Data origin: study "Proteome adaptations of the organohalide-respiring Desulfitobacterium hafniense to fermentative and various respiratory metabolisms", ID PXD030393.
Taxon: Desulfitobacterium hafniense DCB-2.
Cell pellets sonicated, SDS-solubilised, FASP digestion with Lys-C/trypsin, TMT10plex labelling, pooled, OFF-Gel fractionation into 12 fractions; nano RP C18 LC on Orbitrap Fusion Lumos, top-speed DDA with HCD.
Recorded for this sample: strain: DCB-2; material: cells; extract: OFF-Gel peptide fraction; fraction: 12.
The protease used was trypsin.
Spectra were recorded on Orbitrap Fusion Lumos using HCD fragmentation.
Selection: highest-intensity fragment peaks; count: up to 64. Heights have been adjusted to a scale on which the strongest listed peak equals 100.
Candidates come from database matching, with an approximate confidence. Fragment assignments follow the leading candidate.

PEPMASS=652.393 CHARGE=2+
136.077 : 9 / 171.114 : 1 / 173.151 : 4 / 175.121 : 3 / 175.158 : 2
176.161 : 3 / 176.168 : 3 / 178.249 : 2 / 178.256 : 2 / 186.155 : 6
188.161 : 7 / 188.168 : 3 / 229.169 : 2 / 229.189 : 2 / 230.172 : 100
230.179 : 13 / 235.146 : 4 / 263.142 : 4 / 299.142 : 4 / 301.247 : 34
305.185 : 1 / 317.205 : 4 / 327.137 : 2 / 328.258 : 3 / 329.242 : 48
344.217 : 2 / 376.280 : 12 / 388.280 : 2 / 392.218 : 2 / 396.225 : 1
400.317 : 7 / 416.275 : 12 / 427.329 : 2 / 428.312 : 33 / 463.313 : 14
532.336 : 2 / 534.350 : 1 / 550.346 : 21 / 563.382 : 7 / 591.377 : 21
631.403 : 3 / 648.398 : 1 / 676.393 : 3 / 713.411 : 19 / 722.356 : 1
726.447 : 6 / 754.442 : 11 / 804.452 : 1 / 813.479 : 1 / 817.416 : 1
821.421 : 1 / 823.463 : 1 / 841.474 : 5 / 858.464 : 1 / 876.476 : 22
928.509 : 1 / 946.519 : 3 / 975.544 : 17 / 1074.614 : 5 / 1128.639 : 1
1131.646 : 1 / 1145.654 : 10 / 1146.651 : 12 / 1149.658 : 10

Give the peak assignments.
136.077 (imm Y); 230.172 (cleaved tag); 235.146 (int(VY-CO)); 263.142 (int(VY)); 299.142 (int(YY-CO)); 301.247 (a1); 327.137 (int(YY)); 329.242 (b1); 376.280 (y1); 400.317 (a2); 428.312 (b2); 463.313 (y2); 532.336 (y3-H2O); 550.346 (y3); 563.382 (a3); 591.377 (b3); 713.411 (y4); 726.447 (a4); 754.442 (b4); 813.479 (a5); 823.463 (b5-H2O); 841.474 (b5); 858.464 (y5-H2O); 876.476 (y5); 928.509 (b6); 975.544 (y6)

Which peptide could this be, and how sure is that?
{"[TMT6plex]-VVYYSSK[TMT6plex]": "99%"}

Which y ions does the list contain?
y1, y2, y3, y4, y5 and y6.